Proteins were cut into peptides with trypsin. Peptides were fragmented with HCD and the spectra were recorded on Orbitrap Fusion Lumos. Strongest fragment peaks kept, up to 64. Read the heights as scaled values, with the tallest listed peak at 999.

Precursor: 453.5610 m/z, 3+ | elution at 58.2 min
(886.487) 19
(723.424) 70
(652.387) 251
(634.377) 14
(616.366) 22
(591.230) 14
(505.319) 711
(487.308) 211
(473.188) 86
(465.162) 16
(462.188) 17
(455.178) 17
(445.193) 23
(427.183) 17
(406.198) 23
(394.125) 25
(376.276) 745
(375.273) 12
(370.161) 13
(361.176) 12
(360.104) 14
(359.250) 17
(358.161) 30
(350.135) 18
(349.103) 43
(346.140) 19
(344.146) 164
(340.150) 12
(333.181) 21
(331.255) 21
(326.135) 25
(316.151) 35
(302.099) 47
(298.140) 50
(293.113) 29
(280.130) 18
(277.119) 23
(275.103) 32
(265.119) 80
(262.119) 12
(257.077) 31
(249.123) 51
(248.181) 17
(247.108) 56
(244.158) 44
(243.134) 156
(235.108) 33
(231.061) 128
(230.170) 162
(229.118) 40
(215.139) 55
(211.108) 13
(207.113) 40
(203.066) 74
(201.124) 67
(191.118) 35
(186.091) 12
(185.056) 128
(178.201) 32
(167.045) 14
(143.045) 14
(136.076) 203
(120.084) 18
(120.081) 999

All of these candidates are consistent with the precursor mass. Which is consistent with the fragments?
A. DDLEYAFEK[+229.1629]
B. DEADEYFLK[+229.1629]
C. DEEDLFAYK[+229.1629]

Result: A, DDLEYAFEK[+229.1629]. Matched b and y ions stand at 8 for A, 1 for B and 1 for C.

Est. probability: 99%
Marked peaks:
120.081  immonium F
136.076  immonium Y
201.124  int. DL-CO
203.066  a2
207.113  int. YA-CO
215.139  int. LE-CO
229.118  int. DL
230.170  tag ion
231.061  b2
235.108  int. YA
243.134  int. LE
244.158  y2-H2O^2
249.123  int. FE-CO
265.119  int. EY-CO
275.103  int. EY-H2O
277.119  int. FE
293.113  int. EY
316.151  a3
326.135  b3-H2O
340.150  int. DLE-H2O
344.146  b3
358.161  int. DLE
359.250  y1-NH3
376.276  y1
406.198  int. LEY
445.193  a4
455.178  b4-H2O
473.188  b4
487.308  y2-H2O
505.319  y2
634.377  y3-H2O
652.387  y3
723.424  y4
886.487  y5